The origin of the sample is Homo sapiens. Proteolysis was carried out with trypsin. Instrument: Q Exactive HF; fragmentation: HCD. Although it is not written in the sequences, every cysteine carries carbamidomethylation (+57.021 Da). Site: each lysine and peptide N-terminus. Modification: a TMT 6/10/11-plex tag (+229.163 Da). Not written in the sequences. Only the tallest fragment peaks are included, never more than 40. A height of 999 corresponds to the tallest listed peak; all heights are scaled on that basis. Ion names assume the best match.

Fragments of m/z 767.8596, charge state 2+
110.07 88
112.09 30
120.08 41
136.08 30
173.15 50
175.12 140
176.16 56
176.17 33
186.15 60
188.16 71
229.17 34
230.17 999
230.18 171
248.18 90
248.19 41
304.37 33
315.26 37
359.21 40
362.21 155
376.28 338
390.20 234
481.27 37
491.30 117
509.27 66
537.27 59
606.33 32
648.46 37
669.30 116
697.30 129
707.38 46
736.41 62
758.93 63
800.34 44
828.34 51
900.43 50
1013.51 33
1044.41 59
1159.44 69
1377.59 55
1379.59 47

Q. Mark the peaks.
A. y1 (376.28) | y2 (491.30) | y3 (606.33) | y4 (707.38) | b1 (390.20) | b2 (537.27) | b3 (697.30) | b4 (828.34) | b6 (1044.41) | b7 (1159.44) | a1 (362.21) | a2 (509.27) | a3 (669.30) | a4 (800.34) | imm(F) (120.08) | cleaved tag (230.17)

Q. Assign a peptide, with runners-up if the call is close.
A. CFCMTDDK (confidence 0.99)

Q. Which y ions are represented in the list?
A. y1, y2, y3 and y4.

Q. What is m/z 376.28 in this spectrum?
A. The ion y1 accounts for m/z 376.28: the last residue (K), charge 1+.

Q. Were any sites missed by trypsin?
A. None.